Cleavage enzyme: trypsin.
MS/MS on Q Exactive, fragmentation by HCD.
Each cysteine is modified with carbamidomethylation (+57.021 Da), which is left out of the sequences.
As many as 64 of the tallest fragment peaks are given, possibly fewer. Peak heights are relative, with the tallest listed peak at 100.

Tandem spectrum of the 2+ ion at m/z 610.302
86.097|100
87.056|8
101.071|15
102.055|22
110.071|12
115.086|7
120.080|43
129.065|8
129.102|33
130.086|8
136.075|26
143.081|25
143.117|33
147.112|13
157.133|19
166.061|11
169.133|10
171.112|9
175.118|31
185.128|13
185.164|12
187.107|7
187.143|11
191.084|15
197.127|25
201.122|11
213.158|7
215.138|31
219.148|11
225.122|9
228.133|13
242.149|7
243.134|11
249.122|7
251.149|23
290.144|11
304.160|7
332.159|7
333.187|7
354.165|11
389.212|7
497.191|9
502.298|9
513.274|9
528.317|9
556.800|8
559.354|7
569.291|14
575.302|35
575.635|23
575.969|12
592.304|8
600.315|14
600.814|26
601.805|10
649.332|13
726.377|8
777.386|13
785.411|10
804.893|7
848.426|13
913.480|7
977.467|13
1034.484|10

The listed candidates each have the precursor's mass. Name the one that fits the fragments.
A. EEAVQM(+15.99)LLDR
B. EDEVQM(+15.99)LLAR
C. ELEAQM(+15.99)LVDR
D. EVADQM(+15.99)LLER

Candidate C.

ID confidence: confident
Ion assignments: imm. L/I 86.10, imm. Q 101.07, a1 102.06, y1 175.12, a2 215.14, b2-H2O 225.12, b2 243.13, y2 290.14, b3-H2O 354.17, y3 389.21, y4 502.30, y5 649.33, y6 777.39, y7 848.43, y8 977.47